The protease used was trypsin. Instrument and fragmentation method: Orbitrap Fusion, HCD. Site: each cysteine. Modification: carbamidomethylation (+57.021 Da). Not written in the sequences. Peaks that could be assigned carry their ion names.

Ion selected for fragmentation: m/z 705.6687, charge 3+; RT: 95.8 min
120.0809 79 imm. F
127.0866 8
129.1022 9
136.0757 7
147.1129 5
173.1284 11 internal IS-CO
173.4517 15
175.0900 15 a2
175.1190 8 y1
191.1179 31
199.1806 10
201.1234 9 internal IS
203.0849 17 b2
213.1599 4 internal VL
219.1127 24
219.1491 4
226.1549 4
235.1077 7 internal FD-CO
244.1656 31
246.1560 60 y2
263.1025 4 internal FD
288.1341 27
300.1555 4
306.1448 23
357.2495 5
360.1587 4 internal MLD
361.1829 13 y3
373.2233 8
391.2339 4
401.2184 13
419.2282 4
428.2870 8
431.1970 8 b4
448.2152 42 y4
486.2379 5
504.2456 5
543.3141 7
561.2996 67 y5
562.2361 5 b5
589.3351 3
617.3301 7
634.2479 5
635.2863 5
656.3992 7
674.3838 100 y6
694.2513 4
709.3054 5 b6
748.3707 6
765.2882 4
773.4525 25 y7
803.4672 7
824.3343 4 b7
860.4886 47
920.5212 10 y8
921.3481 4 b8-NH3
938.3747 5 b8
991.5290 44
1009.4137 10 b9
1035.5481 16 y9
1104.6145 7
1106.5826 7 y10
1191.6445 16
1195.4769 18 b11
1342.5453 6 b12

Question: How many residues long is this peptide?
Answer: 19 amino acid residues.

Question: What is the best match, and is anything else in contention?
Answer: {"AMLDMFDNAADFVLISDAR": "99%"}
Likely co-fragmented peptide: AFSIMGFLDALPK (2+), giving y1 147.1129, b2 219.1127, y2 244.1656, b3 306.1448, y3 357.2495, b4 419.2282, y4 428.2870, y5 543.3141, y6 656.3992, y7 803.4672, y8 860.4886, y9 991.5290, y10 1104.6145, y11 1191.6445